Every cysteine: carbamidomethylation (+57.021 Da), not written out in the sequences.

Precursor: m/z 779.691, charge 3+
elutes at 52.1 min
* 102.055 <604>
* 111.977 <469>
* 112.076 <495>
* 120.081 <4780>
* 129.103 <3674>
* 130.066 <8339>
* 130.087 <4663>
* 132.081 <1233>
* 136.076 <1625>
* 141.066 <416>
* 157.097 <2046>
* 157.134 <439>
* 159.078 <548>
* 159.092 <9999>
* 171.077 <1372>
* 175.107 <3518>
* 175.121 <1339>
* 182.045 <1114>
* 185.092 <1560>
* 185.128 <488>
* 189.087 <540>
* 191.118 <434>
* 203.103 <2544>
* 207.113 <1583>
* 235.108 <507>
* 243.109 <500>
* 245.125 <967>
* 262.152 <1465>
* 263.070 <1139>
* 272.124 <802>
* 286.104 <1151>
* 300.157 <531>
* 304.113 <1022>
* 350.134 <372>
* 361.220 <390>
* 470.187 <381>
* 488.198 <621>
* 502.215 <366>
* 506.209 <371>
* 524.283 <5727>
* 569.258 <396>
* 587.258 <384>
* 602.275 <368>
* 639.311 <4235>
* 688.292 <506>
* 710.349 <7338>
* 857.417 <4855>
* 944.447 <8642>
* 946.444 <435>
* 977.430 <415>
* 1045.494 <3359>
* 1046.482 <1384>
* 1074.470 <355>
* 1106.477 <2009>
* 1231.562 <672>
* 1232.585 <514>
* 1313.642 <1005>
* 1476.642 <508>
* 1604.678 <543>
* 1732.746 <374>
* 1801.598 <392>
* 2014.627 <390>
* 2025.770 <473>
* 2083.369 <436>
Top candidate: TTSSEVKEDEWTSFADYVSR
Confidence in the match: very strong, 99%
Modifications: none; Chemical formula: C101H149N25O39; Monoisotopic mass: 2336.0445 Da; Cleavages seen: 13 of 19; Precursor neutral mass: 2336.051 Da; Residues whose order the peaks leave open: S3-E5, V6-K7, E8-E10
Peak identities:
* 175.121 = y1 +R
* 262.152 = y2 +S
* 361.220 = y3 +V
* 524.283 = y4 +Y
* 639.311 = y5 +D
* 710.349 = y6 +A
* 857.417 = y7 +F
* 944.447 = y8 +S
* 1045.494 = y9 +T
* 1231.562 = y10 +W
* 1604.678 = y13 +EDE
* 203.103 = b2 +TT
* 506.209 = b5 +SSE
* 1106.477 = b10
* 245.125 = y2-NH3
* 185.092 = b2-H2O
* 272.124 = b3-H2O
* 488.198 = b5-H2O
* 175.107 = a2
* 171.077 = internal TS-H2O
* 189.087 = internal TS
* 207.113 = internal SF-CO
* 235.108 = internal SF
* 286.104 = internal SSE-H2O
* 304.113 = internal SSE
* 350.134 = internal ADY
* 502.215 = internal KEDE
* 102.055 = E immonium
* 120.081 = F immonium
* 136.076 = Y immonium
* 159.092 = W immonium

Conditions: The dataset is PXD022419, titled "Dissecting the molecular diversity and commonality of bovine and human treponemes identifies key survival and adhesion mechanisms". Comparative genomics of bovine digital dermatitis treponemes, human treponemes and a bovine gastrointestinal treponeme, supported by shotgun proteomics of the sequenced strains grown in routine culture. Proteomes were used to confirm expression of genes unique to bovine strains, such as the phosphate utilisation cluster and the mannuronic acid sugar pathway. Experimental condition: organism: Treponema pedis; material: cell pellet. The digest was prepared with trypsin. Mass spectrometer: Q Exactive.